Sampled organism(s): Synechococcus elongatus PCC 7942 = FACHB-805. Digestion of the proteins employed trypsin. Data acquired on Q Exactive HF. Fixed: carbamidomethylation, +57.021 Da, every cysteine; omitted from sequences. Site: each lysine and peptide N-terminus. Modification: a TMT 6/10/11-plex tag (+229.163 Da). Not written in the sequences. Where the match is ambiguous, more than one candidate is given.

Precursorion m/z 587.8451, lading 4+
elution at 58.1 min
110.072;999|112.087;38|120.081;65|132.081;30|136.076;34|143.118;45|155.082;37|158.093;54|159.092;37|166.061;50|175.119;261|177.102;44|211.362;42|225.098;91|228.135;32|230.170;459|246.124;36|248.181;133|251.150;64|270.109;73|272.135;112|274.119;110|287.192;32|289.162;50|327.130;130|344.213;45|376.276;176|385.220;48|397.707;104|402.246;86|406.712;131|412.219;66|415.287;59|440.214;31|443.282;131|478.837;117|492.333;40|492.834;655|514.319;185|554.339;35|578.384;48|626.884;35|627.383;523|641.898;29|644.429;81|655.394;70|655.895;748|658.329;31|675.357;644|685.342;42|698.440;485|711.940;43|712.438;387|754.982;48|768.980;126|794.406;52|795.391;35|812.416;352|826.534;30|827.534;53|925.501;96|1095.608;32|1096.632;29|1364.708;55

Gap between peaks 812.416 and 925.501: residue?
Measured gap 113.085 versus residue mass 113.084: a match to leucine or isoleucine (L/I).

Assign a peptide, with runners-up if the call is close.
GGVALKPGDGIIHSWLNR (confident)

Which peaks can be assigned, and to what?
110.072 imm(H); 112.087 imm(R-NH3); 155.082 int(PG); 158.093 y1-NH3; 159.092 imm(W); 175.119 y1; 225.098 int(HS); 228.135 int(LN); 230.170 intact tag; 246.124 int(SW-CO); 251.150 int(IH); 270.109 int(PGD); 272.135 y2-NH3; 274.119 int(SW); 287.192 b1; 289.162 y2; 327.130 int(PGDG); 344.213 b2; 385.220 y3-NH3; 397.707 y6-H2O++; 402.246 y3; 406.712 y6++; 415.287 a3; 440.214 int(PGDGI); 443.282 b3; 492.834 b6++; 514.319 b4; 627.383 b9++; 655.895 b10++; 658.329 y5-NH3; 675.357 y5; 712.438 b11++; 768.980 b12++; 794.406 y6-H2O; 795.391 y6-NH3; 812.416 y6; 925.501 y7; 1095.608 y9; 1364.708 y12

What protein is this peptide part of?
Aconitate hydratase B (Synpcc7942_0903, Q31PT6), residues 458 to 475.

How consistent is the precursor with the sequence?
Calc. m/z 587.8455, error -0.7 ppm.

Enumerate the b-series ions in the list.
b1, b2, b3, b4, b6, b9, b10, b11 and b12.

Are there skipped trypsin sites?
No missed sites.